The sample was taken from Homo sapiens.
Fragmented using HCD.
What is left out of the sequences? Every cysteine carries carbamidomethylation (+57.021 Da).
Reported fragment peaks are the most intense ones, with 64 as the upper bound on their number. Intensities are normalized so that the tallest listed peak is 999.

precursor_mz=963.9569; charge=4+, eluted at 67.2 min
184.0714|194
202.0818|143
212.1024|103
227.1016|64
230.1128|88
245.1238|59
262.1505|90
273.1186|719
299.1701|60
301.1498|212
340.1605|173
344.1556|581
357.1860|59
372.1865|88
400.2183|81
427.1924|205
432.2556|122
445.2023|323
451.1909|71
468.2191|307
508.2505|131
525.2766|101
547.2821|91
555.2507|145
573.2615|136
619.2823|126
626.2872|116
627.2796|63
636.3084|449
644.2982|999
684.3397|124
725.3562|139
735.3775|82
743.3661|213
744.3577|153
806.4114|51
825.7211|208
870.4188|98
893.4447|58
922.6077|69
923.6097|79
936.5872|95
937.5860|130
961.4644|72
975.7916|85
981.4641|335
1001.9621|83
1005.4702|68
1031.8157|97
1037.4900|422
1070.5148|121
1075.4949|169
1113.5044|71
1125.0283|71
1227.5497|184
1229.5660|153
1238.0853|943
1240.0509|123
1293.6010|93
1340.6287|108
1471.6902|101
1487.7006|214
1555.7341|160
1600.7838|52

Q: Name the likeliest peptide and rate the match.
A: [Carbamyl]-SAAATQAVPAPNQQPEVFCNQIFINNEWHDAVSR
Confidence in the match: secure

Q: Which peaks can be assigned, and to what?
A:
y2 262.1505
y4 432.2556
y5 547.2821
y6 684.3397
y7 870.4188
y9 1113.5044
y10 1227.5497
y11 1340.6287
y12 1487.7006
y12²⁺ 744.3577
y13 1600.7838
y16²⁺ 1001.9621
y17²⁺ 1075.4949
y18²⁺ 1125.0283
y20²⁺ 1238.0853
y20³⁺ 825.7211
y24²⁺ 1471.6902
y24³⁺ 981.4641
y26²⁺ 1555.7341
y26³⁺ 1037.4900
y27³⁺ 1070.5148
b2 202.0818
b3 273.1186
b4 344.1556
b5 445.2023
b6 573.2615
b7 644.2982
b8 743.3661
y20-NH3²⁺ 1229.5660
y21-NH3²⁺ 1293.6010
b2-H2O 184.0714
b5-H2O 427.1924
b6-H2O 555.2507
b7-H2O 626.2872
b8-H2O 725.3562
b10-H2O 893.4447
a3 245.1238
int. PN 212.1024
int. PE 227.1016
int. TQ 230.1128
int. QAV 299.1701
int. ATQ 301.1498
int. PNQ 340.1605
int. AATQ 372.1865
int. TQAV 400.2183
int. PNQQ 468.2191
int. PAPNQ 508.2505
int. PAPNQQ 636.3084

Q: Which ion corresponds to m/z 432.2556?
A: At m/z 432.2556 the ion is y4, which denotes the last 4 residues (AVSR), charge 1+.

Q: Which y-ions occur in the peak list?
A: y2, y4, y5, y6, y7, y9, y10, y11, y12, y13, y16, y17, y18, y20, y24, y26 and y27.

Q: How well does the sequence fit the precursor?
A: The error is -2.3 ppm, given a calculated m/z of 963.9591.

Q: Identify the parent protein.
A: Aldehyde dehydrogenase, mitochondrial (ALDH2, P05091), residues 18 to 51.